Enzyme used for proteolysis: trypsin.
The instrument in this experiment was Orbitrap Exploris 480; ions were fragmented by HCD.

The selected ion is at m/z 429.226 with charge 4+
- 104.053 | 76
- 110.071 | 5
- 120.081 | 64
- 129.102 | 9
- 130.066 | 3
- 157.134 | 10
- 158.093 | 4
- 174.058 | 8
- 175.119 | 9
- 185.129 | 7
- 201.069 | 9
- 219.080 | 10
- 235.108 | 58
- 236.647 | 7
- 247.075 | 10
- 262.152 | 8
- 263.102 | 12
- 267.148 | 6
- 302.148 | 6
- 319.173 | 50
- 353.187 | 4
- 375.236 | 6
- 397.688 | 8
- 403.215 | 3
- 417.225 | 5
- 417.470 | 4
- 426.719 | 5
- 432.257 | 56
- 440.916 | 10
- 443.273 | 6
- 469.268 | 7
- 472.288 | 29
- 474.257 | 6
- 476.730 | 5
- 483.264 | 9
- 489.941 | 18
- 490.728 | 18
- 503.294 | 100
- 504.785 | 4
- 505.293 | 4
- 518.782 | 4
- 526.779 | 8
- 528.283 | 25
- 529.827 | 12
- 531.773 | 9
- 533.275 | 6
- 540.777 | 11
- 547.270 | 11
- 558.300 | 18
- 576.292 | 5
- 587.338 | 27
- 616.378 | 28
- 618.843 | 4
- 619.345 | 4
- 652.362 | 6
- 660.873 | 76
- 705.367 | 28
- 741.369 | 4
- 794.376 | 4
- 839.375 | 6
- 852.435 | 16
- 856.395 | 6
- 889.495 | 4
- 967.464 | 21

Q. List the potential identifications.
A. MDFFDRTGKIAIGSR
Posterior probability: 0.99

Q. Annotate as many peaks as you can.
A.
imm M 104.053
imm F 120.081
int. IA-CO 157.134
y1-NH3 158.093
y1 175.119
int. IA 185.129
a2 219.080
int. DF-CO 235.108
b2 247.075
y2 262.152
int. DF 263.102
y3-NH3 302.148
y3 319.173
y4 432.257
y12+++ 440.916
int. RTGK 443.273
y13+++ 489.941
y5 503.294
y14+++ 528.283
y10++ 529.827
y11++ 587.338
y6 616.378
y12-NH3++ 652.362
y12++ 660.873